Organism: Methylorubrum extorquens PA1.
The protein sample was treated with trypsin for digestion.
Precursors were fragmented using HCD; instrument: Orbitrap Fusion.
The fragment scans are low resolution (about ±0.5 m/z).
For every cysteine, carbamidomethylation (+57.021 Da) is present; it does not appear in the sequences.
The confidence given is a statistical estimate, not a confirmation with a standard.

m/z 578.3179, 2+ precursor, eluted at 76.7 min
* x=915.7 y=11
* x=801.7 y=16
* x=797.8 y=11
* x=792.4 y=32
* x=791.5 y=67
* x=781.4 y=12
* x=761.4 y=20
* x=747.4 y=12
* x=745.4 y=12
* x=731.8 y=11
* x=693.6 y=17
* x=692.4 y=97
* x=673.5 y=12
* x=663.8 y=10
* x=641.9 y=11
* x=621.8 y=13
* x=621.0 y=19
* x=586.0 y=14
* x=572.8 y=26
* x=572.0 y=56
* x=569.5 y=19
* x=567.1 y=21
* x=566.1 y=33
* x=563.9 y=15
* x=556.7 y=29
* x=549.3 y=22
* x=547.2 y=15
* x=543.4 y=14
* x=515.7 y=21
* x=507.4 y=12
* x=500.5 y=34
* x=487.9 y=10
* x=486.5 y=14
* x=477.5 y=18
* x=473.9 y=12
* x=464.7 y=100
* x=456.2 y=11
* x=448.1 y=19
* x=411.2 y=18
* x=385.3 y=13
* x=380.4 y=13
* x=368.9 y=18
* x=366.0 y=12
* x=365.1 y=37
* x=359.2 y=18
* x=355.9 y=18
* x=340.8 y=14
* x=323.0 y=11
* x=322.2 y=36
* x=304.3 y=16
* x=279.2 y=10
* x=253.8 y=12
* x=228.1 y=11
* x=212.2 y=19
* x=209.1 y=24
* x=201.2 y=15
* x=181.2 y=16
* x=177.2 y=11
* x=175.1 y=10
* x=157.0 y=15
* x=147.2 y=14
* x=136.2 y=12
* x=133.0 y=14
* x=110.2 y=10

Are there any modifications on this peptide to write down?
Affirmative: carbamylation on the N-terminus.

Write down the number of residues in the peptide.
Length: 10 residues.

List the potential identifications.
[+43.0058]-IAHVAFDLAR - 0.90

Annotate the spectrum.
110.2 [imm. H], 157.0 [b1], 175.1 [y1], 228.1 [b2], 359.2 [y3], 365.1 [b3], 366.0 [b3 isotope], 464.7 [y8²⁺], 500.5 [y9²⁺], 569.5 [precursor-H2O²⁺], 692.4 [y6], 693.6 [y6 isotope], 791.5 [y7], 792.4 [y7 isotope]

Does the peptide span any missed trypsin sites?
Count: 0.